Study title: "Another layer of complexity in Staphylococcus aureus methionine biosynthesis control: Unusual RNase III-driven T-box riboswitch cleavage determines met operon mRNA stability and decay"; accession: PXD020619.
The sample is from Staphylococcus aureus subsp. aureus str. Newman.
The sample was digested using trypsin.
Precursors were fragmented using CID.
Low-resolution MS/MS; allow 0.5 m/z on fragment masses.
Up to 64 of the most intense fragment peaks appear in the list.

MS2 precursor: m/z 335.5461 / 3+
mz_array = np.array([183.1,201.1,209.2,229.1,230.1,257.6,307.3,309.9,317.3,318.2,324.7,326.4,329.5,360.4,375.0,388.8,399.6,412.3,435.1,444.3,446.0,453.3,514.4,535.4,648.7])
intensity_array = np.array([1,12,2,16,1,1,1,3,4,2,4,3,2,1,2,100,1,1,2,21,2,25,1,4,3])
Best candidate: LDQILR[Label:13C(6)15N(4)]TK[Label:13C(6)15N(2)] - almost certain
Calculated mass: 1003.6145 Da; Mass error: +2.0 ppm; Bonds covered: 3 of 7; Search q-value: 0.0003; Protein: PTS sugar transporter subunit IIA (TMSFP482_01970, A0A5S9ET72); Protein positions: 132-139; Precursor neutral mass: 1003.616 Da; Stretches of unproven order: L1-D2, L5-K8
Fragment annotation: 201.1 (a2); 229.1 (b2); 324.7 (y5^2); 388.8 (y6^2); 453.3 (b4-17); 535.4 (y4); 648.7 (y5)